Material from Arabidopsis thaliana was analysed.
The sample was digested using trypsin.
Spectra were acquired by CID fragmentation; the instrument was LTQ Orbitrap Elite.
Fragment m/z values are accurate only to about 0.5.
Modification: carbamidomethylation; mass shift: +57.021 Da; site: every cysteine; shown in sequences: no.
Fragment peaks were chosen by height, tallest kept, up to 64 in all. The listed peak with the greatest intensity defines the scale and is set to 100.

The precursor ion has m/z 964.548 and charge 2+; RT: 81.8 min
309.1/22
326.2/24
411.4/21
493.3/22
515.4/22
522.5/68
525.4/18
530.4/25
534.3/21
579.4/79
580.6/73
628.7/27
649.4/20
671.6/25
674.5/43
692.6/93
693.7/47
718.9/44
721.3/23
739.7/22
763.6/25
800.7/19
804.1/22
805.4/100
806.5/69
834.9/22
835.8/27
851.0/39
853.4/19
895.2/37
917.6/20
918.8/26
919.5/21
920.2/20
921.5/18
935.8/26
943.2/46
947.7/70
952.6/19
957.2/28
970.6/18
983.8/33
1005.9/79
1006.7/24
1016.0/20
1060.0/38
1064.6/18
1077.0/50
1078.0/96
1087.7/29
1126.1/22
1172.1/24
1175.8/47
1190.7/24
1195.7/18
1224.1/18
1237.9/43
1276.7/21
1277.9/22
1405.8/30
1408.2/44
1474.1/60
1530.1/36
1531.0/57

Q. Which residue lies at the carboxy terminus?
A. R (arginine).

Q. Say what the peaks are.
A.
522.5 → y4
579.4 → y5
692.6 → y6
918.8 → y8
1005.9 → y9
1530.1 → y15
851.0 → y17++
693.7 → y6 isotope

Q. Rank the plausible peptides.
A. DLAVGPVSIASLILGSM[+15.9949]LR [0.99]

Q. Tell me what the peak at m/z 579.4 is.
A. The ion observed at m/z 579.4 is y5. It represents the last 5 residues (GSMLR), charge 1+.